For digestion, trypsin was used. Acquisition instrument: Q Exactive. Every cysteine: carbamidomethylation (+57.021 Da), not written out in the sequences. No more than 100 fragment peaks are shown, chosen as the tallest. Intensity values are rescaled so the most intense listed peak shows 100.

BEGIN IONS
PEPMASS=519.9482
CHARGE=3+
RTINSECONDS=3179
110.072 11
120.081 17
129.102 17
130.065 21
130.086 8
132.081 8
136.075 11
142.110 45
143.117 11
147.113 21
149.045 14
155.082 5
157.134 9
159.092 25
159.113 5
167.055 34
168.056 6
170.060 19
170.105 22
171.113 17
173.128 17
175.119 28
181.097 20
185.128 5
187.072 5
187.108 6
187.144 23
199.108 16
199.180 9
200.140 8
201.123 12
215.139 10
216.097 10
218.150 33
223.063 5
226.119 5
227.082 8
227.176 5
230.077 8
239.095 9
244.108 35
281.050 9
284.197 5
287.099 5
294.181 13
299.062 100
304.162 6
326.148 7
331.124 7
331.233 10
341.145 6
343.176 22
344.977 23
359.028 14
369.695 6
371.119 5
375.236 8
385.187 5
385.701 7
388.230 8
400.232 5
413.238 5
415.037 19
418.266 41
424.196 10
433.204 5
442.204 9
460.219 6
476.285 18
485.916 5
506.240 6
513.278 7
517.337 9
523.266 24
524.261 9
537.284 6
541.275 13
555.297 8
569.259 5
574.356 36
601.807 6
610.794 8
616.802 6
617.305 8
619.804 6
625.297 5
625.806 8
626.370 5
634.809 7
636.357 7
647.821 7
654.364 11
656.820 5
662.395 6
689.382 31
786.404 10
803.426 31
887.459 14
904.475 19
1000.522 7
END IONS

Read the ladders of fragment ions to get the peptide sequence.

Precursor: m/z 519.9482; charge: 3+; neutral mass: 1556.823 Da.

Take water plus a proton (19.018) as the start and read the y series from the C-terminus:
y1 147.113: +128.095 = K
y2 218.150: +71.037 = A
y3 331.233: +113.083 = L/I
y4 418.266: +87.033 = S
y5 517.337: +99.071 = V
y6 574.356: +57.019 = G
y7 689.382: +115.026 = D
y8 803.426: +114.044 = N
y9 904.475: +101.049 = T
From the last y ion to the intact peptide (MH+): 653.36 = an unresolved gap

From the N-terminus, the b series, with one proton (1.007) as its origin:
b2 244.108: +243.101 = a gap that fits D + Q, or E + N, or G + W (order open)
b3 343.176: +99.068 = V
b5 541.275: +198.099 = a gap that fits P + T (order open)
b6 654.364: +113.089 = L/I

Result: [gap 243.101]V[gap 198.099]LTNDGVSLAK, incomplete where a mass is shown. L is written for L/I.

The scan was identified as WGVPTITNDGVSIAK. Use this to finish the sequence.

243.101 = WG (calculated 243.101)
198.099 = PT (calculated 198.100)
Total: 1556.820 Da calculated, 1556.823 Da from the precursor.

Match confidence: 0.99
Fragment annotation:
- 129.102: y1-18
- 130.086: y1-17
- 147.113: y1
- 159.092: immonium W
- 200.140: y2-18
- 201.123: y2-17
- 218.150: y2
- 244.108: b2
- 287.099: int(NDG)
- 331.124: int(TND)
- 331.233: y3
- 343.176: b3
- 413.238: int(PTIT)
- 418.266: y4
- 513.278: a5
- 517.337: y5
- 523.266: b5-18
- 541.275: b5
- 574.356: y6
- 626.370: a6
- 636.357: b6-18
- 654.364: b6
- 689.382: y7
- 786.404: y8-17
- 803.426: y8
- 904.475: y9
- 1000.522: y10-17